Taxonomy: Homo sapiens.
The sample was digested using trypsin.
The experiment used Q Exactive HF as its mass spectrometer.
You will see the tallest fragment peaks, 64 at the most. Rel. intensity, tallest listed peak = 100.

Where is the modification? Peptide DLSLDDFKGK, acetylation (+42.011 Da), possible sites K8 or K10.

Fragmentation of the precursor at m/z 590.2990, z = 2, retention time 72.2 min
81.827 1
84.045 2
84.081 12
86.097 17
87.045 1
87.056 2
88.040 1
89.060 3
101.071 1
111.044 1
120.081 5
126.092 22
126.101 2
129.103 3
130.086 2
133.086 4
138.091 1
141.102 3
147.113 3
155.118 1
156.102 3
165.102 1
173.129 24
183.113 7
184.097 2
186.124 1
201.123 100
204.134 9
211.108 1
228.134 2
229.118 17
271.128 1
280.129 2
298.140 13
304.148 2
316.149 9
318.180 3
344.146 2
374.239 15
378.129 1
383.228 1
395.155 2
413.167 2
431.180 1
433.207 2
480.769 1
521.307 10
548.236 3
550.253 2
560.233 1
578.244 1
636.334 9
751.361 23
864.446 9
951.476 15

Supporting ion data: y1 at 147.113 and y2 at 204.134. Fit: K8, not K10. K8 is the site: DLSLDDFK(ac)GK.

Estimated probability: 99%
Fragment annotation: 84.081 = immonium K-NH3 | 86.097 = immonium L/I | 88.040 = a1 | 120.081 = immonium F | 126.092 = immonium K(ac)-NH3 | 129.103 = y1-H2O | 130.086 = y1-NH3 | 147.113 = y1 | 186.124 = y2-H2O | 201.123 = a2 | 204.134 = y2 | 211.108 = b2-H2O | 228.134 = int. K(ac)G | 229.118 = b2 | 298.140 = b3-H2O | 316.149 = b3 | 318.180 = int. FK(ac) | 344.146 = int. LDD | 374.239 = y3 | 378.129 = int. DDF | 431.180 = int. SLDD | 433.207 = int. DFK(ac) | 521.307 = y4 | 548.236 = int. DDFK(ac) | 636.334 = y5 | 751.361 = y6 | 864.446 = y7 | 951.476 = y8